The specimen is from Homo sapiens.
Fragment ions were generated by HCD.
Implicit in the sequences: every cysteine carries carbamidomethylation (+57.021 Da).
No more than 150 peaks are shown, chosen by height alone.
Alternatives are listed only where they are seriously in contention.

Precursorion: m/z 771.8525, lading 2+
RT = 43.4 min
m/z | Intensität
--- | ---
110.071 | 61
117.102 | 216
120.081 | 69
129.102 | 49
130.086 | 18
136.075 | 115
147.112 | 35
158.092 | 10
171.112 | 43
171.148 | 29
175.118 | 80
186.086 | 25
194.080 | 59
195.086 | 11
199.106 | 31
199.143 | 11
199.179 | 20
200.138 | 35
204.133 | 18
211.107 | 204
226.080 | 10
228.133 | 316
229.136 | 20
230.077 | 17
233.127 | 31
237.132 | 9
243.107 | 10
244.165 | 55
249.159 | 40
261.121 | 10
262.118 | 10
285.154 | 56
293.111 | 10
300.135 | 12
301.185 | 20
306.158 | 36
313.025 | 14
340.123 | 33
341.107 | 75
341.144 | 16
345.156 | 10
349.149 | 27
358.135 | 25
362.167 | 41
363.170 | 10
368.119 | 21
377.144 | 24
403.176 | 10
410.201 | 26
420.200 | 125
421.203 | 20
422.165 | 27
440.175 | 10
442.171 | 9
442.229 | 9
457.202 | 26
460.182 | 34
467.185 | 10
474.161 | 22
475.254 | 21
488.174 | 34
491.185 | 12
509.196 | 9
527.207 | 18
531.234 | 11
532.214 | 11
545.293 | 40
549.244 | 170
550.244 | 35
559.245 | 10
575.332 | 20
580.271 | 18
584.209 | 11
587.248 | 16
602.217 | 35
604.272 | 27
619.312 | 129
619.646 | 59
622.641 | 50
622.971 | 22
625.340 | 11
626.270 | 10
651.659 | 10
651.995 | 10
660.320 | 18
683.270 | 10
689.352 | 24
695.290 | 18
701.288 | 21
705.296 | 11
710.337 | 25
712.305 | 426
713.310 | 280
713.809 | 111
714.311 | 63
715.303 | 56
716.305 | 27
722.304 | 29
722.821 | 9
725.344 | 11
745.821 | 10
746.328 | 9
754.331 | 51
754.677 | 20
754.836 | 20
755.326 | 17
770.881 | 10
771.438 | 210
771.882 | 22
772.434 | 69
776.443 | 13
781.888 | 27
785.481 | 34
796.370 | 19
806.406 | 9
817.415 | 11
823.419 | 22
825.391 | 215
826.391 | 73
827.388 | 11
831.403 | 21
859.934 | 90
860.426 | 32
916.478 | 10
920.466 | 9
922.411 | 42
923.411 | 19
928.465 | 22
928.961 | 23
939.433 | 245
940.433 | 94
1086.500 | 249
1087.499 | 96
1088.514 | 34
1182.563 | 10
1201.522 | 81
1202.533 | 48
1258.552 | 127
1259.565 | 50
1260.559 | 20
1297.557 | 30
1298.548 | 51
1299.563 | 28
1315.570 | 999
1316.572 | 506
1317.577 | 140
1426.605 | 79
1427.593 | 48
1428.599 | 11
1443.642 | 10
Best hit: VQGGDFNLYENMR
Assignment confidence: high
Formula: C66H99N19O22S; Theoretical neutral mass: 1541.6933 Da; Share of listed intensity explained: 65%; Bond coverage: 11 of 12; Species: Homo sapiens; Neutral mass: 1541.690 Da; Order not fixed by the main ion series: V1-Q2
Peak assignments: 120.081 (imm. F), 136.075 (imm. Y), 158.092 (y1-NH3), 175.118 (y1), 186.086 (internal QG), 200.138 (a2), 211.107 (b2-NH3), 228.133 (b2), 229.136 (b2 isotope), 230.077 (internal GGD), 243.107 (internal QGG), 262.118 (internal FN), 285.154 (b3), 293.111 (internal YE), 306.158 (y2), 358.135 (internal QGGD), 377.144 (internal DFN), 403.176 (y3-NH3), 420.200 (y3), 421.203 (y3 isotope), 440.175 (b5-NH3), 457.202 (b5), 531.234 (y4-H2O), 532.214 (y4-NH3), 549.244 (y4), 550.244 (y4 isotope), 587.248 (b6-NH3), 604.272 (b6), 701.288 (b7-NH3), 712.305 (y5), 713.310 (y5 isotope), 714.311 (y5 2nd isotope), 825.391 (y6), 826.391 (y6 isotope), 827.388 (y6 2nd isotope), 831.403 (b8), 922.411 (y7-NH3), 923.411 (y7-NH3 isotope), 939.433 (y7), 940.433 (y7 isotope), 1086.500 (y8), 1087.499 (y8 isotope), 1201.522 (y9), 1202.533 (y9 isotope), 1258.552 (y10), 1259.565 (y10 isotope), 1260.559 (y10 2nd isotope), 1297.557 (y11-H2O), 1298.548 (y11-NH3), 1315.570 (y11), 1316.572 (y11 isotope), 1317.577 (y11 2nd isotope), 1426.605 (y12-NH3)